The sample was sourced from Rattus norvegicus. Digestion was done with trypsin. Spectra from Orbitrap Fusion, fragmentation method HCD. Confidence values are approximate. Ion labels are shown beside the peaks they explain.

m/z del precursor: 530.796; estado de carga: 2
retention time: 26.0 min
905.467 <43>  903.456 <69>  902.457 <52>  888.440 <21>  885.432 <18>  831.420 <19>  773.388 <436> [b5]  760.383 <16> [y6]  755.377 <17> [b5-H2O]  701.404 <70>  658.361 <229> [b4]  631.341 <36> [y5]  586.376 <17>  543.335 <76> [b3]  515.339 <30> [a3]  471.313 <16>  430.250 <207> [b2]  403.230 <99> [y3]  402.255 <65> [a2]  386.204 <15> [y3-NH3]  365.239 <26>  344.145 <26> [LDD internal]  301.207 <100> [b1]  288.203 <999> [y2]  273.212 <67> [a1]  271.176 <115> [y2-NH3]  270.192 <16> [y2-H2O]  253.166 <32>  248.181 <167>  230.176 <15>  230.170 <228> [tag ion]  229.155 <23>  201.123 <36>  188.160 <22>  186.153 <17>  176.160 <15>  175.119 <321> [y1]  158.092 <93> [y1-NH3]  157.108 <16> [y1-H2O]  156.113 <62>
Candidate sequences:
  [TMT6plex]-AELDDLR, firm
PTMs: a TMT 6/10/11-plex tag on the N-terminus | Calculated monoisotopic mass: 1059.5763 Da | Explained intensity: 81% | Bond coverage: 6 of 6 | Protein match: MTCL family member 3 (Mtcl3, A0ABK0L8H3) | Residues: 614-620 | Species: Rattus norvegicus